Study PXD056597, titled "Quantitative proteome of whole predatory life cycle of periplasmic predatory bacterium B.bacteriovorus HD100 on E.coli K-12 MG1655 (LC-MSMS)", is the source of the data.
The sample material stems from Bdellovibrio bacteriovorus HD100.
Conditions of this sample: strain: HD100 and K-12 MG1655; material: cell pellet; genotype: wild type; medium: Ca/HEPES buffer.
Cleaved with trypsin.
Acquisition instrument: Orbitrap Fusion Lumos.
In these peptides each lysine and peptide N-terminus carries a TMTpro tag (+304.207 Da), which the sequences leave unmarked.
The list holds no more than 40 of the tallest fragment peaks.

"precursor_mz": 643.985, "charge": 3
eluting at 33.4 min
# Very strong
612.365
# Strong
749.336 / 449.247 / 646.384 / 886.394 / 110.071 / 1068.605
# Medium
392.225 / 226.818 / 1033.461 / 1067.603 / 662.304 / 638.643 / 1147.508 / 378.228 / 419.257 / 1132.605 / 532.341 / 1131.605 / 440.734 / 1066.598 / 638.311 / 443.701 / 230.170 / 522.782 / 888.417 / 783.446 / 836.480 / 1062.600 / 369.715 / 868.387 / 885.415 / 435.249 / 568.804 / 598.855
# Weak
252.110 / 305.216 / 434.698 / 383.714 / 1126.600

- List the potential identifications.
  1. NLNHNFHSGNMQGR (confident)

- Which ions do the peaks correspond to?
  y6	662.304
y7	749.336
y8	886.394
y8++	443.701
y9	1033.461
y10	1147.508
b1	419.257
b2	532.341
b3	646.384
b4	783.446
b4++	392.225
b5++	449.247
b6++	522.782
y8-H2O	868.387
y8-H2O++	434.698
b4-NH3++	383.714
b5-NH3++	440.734
precursor-NH3+++	638.311
internal NH	252.110
immonium H	110.071
whole tag	305.216
precursor-NH3+++ M+1	638.643

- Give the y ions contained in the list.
  y6, y7, y8, y9 and y10.

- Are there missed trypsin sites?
  Count: 0.